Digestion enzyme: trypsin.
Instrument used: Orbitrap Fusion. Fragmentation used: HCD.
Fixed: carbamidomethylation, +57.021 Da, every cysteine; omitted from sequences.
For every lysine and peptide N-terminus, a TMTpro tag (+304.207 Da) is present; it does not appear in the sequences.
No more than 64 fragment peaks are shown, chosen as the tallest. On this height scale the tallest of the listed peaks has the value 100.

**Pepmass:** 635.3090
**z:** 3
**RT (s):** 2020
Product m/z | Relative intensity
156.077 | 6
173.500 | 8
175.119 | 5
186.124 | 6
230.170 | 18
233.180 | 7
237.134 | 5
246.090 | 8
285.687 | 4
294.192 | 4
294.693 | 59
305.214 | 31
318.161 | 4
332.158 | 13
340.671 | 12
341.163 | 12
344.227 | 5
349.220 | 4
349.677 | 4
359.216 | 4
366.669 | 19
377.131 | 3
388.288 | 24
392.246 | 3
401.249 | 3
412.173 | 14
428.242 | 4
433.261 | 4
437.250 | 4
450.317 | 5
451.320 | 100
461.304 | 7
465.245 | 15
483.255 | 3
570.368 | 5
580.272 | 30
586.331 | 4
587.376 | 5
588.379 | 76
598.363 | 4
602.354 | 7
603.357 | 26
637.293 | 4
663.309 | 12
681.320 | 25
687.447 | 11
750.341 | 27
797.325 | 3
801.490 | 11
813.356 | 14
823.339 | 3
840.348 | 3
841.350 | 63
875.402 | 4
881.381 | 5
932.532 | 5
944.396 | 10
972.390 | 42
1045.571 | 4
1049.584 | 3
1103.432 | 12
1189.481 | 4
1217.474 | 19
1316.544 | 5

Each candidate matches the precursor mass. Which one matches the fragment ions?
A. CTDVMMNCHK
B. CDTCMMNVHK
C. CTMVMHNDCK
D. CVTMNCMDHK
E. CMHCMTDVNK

Option B, CDTCMMNVHK.

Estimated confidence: secure, 99%
Fragment annotation: 451.32 is y1 +K, 588.38 is y2 +H, 294.69 is y2 2+, 687.45 is y3 +V, 344.23 is y3 2+, 801.49 is y4 +N, 401.25 is y4 2+, 932.53 is y5 +M, 465.25 is b1 +C, 580.27 is b2 +D, 681.32 is b3 +T, 841.35 is b4 +C, 972.39 is b5 +M, 1103.43 is b6 +M, 1217.47 is b7 +N, 1316.54 is b8 +V, 570.37 is y2-H2O, 663.31 is b3-H2O, 823.34 is b4-H2O, 437.25 is a1, 813.36 is a4, 944.40 is a5, 1189.48 is a7, 237.13 is int. VH, 246.09 is int. MN, 377.13 is int. MMN, 305.21 is cleaved tag